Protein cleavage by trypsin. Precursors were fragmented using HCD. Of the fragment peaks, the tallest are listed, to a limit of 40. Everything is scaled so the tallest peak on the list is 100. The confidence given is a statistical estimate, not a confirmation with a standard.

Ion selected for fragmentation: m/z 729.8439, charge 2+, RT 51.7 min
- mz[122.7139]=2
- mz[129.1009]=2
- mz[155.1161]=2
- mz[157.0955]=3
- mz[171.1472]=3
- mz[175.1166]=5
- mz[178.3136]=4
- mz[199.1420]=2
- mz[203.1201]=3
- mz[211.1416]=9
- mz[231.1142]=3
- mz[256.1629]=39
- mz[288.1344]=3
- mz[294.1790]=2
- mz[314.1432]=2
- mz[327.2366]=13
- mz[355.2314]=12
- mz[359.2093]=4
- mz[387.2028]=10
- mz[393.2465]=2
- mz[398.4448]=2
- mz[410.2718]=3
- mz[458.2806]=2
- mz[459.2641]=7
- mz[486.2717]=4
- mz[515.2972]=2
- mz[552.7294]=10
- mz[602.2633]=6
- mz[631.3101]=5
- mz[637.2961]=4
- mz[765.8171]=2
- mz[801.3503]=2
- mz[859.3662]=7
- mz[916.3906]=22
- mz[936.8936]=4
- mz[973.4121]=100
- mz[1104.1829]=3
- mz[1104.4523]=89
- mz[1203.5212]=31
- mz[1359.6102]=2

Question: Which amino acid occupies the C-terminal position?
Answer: Arginine, i.e. R.

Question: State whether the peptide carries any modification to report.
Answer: Yes. Reportable: N-ethylmaleimide on C8.

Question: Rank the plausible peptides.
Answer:
1) VGVVMGGC[Nethylmaleimide]GDNAVR (99%)

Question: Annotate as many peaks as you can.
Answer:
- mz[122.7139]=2 [unassigned]
- mz[129.1009]=2 [a2]
- mz[155.1161]=2 [unassigned]
- mz[157.0955]=3 [b2]
- mz[171.1472]=3 [int. VV-CO]
- mz[175.1166]=5 [y1]
- mz[178.3136]=4 [unassigned]
- mz[199.1420]=2 [int. VV]
- mz[203.1201]=3 [int. VM-CO]
- mz[211.1416]=9 [unassigned]
- mz[231.1142]=3 [int. VM]
- mz[256.1629]=39 [b3]
- mz[288.1344]=3 [int. VMG]
- mz[294.1790]=2 [unassigned]
- mz[314.1432]=2 [unassigned]
- mz[327.2366]=13 [a4]
- mz[355.2314]=12 [b4]
- mz[359.2093]=4 [unassigned]
- mz[387.2028]=10 [int. GVVM]
- mz[393.2465]=2 [unassigned]
- mz[398.4448]=2 [unassigned]
- mz[410.2718]=3 [unassigned]
- mz[458.2806]=2 [a5]
- mz[459.2641]=7 [y4]
- mz[486.2717]=4 [b5]
- mz[515.2972]=2 [unassigned]
- mz[552.7294]=10 [y10++]
- mz[602.2633]=6 [y11++]
- mz[631.3101]=5 [y6]
- mz[637.2961]=4 [unassigned]
- mz[765.8171]=2 [unassigned]
- mz[801.3503]=2 [unassigned]
- mz[859.3662]=7 [y7]
- mz[916.3906]=22 [y8]
- mz[936.8936]=4 [unassigned]
- mz[973.4121]=100 [y9]
- mz[1104.1829]=3 [unassigned]
- mz[1104.4523]=89 [y10]
- mz[1203.5212]=31 [y11]
- mz[1359.6102]=2 [y13]

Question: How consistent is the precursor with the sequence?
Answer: Expected m/z 729.8450; deviation -1.6 ppm.

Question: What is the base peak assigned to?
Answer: At m/z 973.4121 the ion is y9, which denotes the last 9 residues (GGCGDNAVR), charge 1+.

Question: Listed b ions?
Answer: b2, b3, b4 and b5.

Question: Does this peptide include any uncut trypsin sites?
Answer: No.